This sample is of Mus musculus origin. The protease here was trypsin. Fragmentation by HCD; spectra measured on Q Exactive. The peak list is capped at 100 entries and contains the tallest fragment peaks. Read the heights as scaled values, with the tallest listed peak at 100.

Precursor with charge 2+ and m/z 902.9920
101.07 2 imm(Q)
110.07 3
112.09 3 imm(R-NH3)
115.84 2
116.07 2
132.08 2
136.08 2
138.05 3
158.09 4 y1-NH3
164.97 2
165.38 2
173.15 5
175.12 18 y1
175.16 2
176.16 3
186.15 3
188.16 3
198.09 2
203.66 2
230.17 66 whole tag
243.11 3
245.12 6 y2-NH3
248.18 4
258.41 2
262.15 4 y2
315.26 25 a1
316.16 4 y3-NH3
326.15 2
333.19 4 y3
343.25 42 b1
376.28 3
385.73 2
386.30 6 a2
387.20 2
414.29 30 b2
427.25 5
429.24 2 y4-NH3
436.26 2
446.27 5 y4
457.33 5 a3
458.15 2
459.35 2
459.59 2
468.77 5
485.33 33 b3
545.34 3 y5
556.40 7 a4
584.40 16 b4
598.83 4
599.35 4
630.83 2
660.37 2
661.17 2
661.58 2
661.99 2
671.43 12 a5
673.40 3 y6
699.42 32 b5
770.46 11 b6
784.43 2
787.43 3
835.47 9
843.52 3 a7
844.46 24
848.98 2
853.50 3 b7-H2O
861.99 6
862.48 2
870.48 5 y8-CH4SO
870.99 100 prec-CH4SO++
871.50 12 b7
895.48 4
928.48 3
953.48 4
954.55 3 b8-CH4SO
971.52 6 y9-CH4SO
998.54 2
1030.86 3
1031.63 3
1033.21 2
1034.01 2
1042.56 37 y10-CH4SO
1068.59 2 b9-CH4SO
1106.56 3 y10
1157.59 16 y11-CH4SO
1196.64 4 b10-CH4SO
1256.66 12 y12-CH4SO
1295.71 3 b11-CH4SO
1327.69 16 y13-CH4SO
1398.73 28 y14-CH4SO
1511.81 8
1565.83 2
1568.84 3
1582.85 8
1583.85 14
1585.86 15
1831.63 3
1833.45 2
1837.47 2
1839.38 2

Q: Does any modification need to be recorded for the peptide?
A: Yes, it has a TMT 6/10/11-plex tag on the N-terminus and oxidation on M8.

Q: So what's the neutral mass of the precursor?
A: The calculation (m/z − 1.00728) × 2 returns 1803.969 Da.

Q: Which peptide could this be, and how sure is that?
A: [+229.1629]-LAAVDATM[+15.9949]NQVLASR, probability 99%

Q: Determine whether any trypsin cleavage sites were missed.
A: It has none.